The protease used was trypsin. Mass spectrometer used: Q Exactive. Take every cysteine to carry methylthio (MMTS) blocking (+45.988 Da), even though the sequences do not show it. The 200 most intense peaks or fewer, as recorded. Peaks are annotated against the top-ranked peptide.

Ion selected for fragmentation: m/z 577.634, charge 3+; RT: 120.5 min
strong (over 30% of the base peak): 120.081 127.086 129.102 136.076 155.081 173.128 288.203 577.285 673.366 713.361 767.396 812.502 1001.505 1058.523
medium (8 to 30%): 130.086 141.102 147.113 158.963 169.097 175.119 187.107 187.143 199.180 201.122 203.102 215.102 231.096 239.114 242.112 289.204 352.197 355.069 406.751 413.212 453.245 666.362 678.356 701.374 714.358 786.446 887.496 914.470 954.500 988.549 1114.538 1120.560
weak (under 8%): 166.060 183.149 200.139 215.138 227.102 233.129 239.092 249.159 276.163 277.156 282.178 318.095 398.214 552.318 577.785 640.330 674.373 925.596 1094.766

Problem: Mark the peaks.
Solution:
| m/z | ion |
|---|---|
| 147.113 | y1 +K |
| 413.212 | y3 +HE |
| 673.366 | y5 +FL |
| 786.446 | y6 +I |
| 887.496 | y7 +T |
| 239.114 | b2 +TH |
| 352.197 | b3 +I |
| 453.245 | b4 +T |
| 713.361 | b6 +PY |
| 1058.523 | b9 +MTI |
| 129.102 | y1-H2O |
| 130.086 | y1-NH3 |
| 1001.505 | y8-NH3 |
| 120.081 | immonium F |
| 136.076 | immonium Y |
| 674.373 | y5 isotope |
| 714.358 | b6 isotope |

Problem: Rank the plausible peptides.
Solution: THITPYMTIFLHEK, firm

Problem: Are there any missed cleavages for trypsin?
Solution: Zero missed sites.

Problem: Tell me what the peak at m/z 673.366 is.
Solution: What appears at m/z 673.366 is y5, namely the last 5 residues (FLHEK), charge 1+.

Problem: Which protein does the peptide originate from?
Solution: Elongation factor 3A (YEF3, P16521), residues 385 to 398.